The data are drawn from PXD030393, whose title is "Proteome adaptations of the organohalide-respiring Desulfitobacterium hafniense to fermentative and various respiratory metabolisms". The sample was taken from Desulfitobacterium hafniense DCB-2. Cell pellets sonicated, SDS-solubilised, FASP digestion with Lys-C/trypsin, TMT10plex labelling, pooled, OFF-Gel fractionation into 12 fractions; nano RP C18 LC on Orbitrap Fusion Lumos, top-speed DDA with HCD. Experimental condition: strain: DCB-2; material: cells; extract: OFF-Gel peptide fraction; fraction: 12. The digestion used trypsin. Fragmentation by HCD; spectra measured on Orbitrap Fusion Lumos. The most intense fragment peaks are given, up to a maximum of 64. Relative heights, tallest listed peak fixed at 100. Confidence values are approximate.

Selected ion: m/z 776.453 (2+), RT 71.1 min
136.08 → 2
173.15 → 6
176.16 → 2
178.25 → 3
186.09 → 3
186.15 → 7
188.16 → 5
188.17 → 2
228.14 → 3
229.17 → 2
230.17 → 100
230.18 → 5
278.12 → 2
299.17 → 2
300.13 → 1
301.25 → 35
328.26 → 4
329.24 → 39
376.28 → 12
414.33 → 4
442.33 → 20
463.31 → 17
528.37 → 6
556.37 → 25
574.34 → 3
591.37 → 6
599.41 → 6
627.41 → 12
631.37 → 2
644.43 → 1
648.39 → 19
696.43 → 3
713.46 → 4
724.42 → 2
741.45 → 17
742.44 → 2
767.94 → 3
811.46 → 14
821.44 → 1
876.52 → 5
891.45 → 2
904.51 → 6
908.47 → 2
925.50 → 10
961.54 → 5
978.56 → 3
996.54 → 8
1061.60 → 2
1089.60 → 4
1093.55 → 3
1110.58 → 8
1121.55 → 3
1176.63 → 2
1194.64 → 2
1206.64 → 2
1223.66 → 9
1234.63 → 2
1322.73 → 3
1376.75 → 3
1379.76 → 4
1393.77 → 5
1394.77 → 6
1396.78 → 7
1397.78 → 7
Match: (tmt)-VLNANYGQSK(tmt), probability 0.99
Modified residues: a TMT 6/10/11-plex tag on the N-terminus and a TMT 6/10/11-plex tag on K10
Calculated mass: 1550.8822 Da
Bond coverage: 9 of 9
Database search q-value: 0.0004
Protein's organism: Desulfitobacterium hafniense
Observed mass: 1550.891 Da
Interpreted peaks: 376.28 = y1 | 463.31 = y2 | 591.37 = y3 | 648.39 = y4 | 811.46 = y5 | 925.50 = y6 | 996.54 = y7 | 1110.58 = y8 | 1223.66 = y9 | 329.24 = b1 | 442.33 = b2 | 556.37 = b3 | 627.41 = b4 | 741.45 = b5 | 904.51 = b6 | 961.54 = b7 | 1089.60 = b8 | 1176.63 = b9 | 574.34 = y3-NH3 | 631.37 = y4-NH3 | 908.47 = y6-NH3 | 1093.55 = y8-NH3 | 1206.64 = y9-NH3 | 724.42 = b5-NH3 | 301.25 = a1 | 414.33 = a2 | 528.37 = a3 | 599.41 = a4 | 713.46 = a5 | 876.52 = a6 | 1061.60 = a8 | 767.94 = precursor-NH3++ | 186.09 = internal NA | 228.14 = internal LN | 278.12 = internal NY | 299.17 = internal LNA | 300.13 = internal NAN | 136.08 = imm Y | 230.17 = tag ion